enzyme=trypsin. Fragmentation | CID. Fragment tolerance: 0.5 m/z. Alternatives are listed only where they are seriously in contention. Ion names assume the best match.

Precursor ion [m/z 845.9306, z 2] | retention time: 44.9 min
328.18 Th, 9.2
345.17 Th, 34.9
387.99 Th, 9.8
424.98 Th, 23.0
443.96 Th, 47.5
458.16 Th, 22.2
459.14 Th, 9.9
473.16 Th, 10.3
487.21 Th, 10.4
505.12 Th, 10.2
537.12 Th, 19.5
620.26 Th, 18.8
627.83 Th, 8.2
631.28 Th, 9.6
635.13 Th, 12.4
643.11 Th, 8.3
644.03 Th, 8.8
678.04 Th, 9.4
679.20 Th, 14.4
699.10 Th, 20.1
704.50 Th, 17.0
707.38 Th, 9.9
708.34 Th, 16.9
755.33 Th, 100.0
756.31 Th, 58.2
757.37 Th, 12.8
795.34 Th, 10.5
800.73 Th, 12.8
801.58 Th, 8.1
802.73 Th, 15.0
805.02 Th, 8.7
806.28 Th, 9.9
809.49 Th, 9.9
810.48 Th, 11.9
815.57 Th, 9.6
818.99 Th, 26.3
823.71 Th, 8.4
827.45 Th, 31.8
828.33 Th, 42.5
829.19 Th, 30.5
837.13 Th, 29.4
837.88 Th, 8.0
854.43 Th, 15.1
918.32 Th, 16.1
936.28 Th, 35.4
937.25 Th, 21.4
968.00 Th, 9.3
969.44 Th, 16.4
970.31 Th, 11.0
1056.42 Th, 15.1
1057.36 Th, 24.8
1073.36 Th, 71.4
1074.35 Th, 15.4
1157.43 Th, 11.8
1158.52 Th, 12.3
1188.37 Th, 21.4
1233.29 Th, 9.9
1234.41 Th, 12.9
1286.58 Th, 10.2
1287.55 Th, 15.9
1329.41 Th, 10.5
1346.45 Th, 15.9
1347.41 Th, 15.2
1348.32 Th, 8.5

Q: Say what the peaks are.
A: [(345.17, "y3"), (387.99, "b3-NH3"), (458.16, "y4"), (635.13, "b5"), (755.33, "y7"), (756.31, "y7+i"), (854.43, "y8"), (918.32, "b8-H2O"), (936.28, "b8"), (937.25, "b8+i"), (969.44, "y9"), (970.31, "y9+i"), (1056.42, "y10"), (1157.43, "y11"), (1286.58, "y12"), (1329.41, "b12-NH3"), (1346.45, "b12"), (1347.41, "b12+i")]

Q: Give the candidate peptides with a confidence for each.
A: YLQETSDVPAELPTK
Posterior probability: 99%
Not ruled out: none found

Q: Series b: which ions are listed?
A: b5, b8 and b12.

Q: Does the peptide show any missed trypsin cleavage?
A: Missed cleavages: none.

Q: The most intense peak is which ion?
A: The annotation at m/z 755.33 is y7, which stands for the last 7 residues (PAELPTK), charge 1+.